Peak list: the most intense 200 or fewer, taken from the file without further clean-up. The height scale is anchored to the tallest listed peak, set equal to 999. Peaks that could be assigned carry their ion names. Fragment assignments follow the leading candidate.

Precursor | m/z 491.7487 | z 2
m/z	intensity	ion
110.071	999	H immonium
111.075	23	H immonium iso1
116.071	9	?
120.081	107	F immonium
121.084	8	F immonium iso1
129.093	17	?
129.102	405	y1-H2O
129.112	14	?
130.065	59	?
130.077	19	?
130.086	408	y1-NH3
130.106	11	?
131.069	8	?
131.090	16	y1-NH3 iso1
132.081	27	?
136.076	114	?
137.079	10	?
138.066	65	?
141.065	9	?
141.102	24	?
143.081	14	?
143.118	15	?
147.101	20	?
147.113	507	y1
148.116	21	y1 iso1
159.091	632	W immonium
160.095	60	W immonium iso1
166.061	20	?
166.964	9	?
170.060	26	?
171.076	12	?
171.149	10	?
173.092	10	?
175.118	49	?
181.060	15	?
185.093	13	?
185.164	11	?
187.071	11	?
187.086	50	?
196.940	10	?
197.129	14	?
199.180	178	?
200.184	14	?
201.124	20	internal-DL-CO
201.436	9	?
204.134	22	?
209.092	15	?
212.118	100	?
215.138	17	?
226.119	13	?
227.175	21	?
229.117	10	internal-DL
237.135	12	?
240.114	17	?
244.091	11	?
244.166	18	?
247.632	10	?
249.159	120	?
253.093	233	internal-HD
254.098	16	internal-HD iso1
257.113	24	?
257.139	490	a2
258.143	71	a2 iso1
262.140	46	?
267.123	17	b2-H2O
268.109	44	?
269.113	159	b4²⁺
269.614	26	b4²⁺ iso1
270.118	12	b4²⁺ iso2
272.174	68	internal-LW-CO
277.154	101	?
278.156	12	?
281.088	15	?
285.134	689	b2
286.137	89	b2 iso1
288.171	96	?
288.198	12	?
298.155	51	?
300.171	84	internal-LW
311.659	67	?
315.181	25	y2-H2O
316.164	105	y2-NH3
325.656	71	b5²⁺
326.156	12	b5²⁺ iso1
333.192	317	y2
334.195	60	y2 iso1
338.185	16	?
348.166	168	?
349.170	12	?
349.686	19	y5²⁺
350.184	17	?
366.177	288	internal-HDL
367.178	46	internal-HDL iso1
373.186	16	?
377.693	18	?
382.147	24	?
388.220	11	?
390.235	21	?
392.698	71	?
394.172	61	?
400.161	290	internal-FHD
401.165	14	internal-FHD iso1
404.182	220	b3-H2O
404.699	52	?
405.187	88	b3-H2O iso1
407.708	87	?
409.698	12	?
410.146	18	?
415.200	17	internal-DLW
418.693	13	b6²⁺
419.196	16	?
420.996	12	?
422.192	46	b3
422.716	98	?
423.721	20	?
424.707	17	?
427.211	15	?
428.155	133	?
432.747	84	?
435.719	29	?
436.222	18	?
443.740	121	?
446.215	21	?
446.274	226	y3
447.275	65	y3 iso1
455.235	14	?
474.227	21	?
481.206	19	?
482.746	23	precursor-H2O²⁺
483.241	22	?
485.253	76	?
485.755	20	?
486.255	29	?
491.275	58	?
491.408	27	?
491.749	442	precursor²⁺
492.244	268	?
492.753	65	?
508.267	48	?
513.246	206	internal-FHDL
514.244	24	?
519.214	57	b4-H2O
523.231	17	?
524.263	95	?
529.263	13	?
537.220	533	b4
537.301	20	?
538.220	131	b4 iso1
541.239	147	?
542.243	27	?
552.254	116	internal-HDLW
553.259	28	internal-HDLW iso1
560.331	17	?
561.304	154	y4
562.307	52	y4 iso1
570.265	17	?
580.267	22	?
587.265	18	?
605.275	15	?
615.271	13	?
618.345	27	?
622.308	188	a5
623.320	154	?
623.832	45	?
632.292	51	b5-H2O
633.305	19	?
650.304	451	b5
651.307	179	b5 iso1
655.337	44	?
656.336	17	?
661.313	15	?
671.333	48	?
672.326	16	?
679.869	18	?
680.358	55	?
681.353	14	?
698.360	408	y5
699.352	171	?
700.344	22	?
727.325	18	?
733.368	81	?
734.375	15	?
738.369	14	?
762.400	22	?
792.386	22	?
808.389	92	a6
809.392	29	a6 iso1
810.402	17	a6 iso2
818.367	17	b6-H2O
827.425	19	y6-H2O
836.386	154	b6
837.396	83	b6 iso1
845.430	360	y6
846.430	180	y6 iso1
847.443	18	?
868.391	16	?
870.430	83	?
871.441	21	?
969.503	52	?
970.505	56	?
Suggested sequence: HFHDLWK, probability 99%
Mods: none; Precursor mass error: +0.8 ppm; Intensity explained: 68%; Bond coverage: 6 of 6; Measured neutral mass: 981.483 Da; Order not fixed by the main ion series: none

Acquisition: Taxonomy: Homo sapiens. The protease here was trypsin. Frag. method: HCD.